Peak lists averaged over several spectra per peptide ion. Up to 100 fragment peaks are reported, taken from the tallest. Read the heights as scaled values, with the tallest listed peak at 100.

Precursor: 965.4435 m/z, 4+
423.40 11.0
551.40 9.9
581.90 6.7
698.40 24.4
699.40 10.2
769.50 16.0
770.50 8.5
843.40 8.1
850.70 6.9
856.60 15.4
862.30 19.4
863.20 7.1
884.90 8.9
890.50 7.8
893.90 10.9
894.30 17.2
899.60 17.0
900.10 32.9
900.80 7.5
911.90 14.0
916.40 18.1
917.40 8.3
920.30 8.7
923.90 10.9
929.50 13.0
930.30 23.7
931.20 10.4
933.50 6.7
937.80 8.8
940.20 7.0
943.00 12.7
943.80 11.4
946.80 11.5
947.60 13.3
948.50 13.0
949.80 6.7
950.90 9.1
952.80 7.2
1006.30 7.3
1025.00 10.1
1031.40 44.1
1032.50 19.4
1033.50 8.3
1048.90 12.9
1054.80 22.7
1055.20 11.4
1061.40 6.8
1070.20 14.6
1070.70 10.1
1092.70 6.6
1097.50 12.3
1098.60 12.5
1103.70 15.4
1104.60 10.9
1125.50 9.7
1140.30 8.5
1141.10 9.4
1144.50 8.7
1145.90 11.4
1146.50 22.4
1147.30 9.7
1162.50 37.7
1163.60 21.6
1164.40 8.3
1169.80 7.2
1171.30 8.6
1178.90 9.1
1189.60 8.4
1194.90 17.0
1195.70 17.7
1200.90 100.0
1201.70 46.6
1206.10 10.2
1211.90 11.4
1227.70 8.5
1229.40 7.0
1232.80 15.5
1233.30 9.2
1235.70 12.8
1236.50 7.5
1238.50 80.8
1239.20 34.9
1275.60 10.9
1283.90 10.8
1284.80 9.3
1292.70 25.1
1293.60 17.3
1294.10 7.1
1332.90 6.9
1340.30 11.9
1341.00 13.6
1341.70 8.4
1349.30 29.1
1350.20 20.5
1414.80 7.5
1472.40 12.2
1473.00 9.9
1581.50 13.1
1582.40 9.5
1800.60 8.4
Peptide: LISLSEQNLVDC[+57.0215]SHDQGNQGC[+57.0215]NGGLMDFAFQYIK
Conf.: very strong, 99%
Close rivals: none
Elemental formula: C164H252N46O56S3; Intensity explained: 37%; Source protein: Procathepsin L (Ctsl, P07154); Protein positions: 158-191; Stretches of unproven order: L1-V10, D11-S13, H14-D15, G17-N18, I33-K34
Annotated peaks: 423.40 is y3 | 551.40 is y4 | 581.90 is y9^2 | 698.40 is y5 | 699.40 is y5+i | 769.50 is y6 | 770.50 is y6+i | 856.60 is b15^2 | 916.40 is y7 | 917.40 is y7+i | 920.30 is b16^2 | 1006.30 is b18^2 | 1031.40 is y8 | 1032.50 is y8+i | 1070.20 is b19^2 | 1097.50 is b10 | 1098.60 is b20^2 | 1144.50 is y9-H2O | 1162.50 is y9 | 1163.60 is y9+i | 1178.90 is b21^2 | 1200.90 is y21^2 | 1235.70 is b22^2 | 1275.60 is y10 | 1292.70 is b24^2 | 1349.30 is b25^2 | 1414.80 is b26^2 | 1472.40 is b27^2 | 1581.50 is b29^2 | 1800.60 is b32^2

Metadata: organism=Rattus norvegicus. Fragmentation = CID. Fragment masses are of low resolution, good to about 0.5 m/z.